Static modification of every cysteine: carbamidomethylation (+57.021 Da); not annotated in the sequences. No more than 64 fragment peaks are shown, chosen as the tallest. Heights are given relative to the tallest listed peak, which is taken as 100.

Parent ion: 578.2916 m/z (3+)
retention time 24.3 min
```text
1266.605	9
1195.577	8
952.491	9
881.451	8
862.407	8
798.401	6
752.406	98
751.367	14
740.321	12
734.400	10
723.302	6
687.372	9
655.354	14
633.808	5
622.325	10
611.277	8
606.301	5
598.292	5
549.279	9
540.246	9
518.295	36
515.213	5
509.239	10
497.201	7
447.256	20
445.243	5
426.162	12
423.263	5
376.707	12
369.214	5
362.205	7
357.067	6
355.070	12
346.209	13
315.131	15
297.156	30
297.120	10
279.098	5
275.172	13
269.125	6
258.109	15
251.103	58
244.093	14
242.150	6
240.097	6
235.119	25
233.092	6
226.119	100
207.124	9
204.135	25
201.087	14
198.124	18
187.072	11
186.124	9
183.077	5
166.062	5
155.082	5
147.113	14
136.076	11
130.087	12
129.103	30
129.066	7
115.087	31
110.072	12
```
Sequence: AGIPQAGGEAEPHATAAGK
Conf.: 0.99
Mods: none; Formula: C73H117N23O26; Monoisotopic mass: 1731.8540 Da; Bonds covered: 14 of 18; Source protein: Zinc finger and BTB domain-containing protein 18 (ZBTB18, Q99592); Protein positions: 192-210; Measured neutral mass: 1731.853 Da
Peak assignments: 110.072 (immonium H); 129.066 (b(2)); 129.103 (y(1)-H2O); 130.087 (y(1)-NH3); 147.113 (y(1)); 186.124 (y(2)-H2O); 204.135 (y(2)); 240.097 (internal GEA-H2O); 242.150 (b(3)); 244.093 (internal GGE); 258.109 (internal GEA); 275.172 (y(3)); 297.156 (internal PQA); 315.131 (internal AGGE); 346.209 (y(4)); 376.707 (y(8) 2+); 447.256 (y(5)); 518.295 (y(6)); 540.246 (internal PQAGGE); 549.279 (internal PHATAA); 598.292 (y(13) 2+); 633.808 (y(14) 2+); 655.354 (y(7)); 734.400 (y(8)-H2O); 752.406 (y(8)); 881.451 (y(9)); 952.491 (y(10)); 1195.577 (y(13)); 1266.605 (y(14))

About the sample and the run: Organism: Homo sapiens. The fragmentation method was HCD.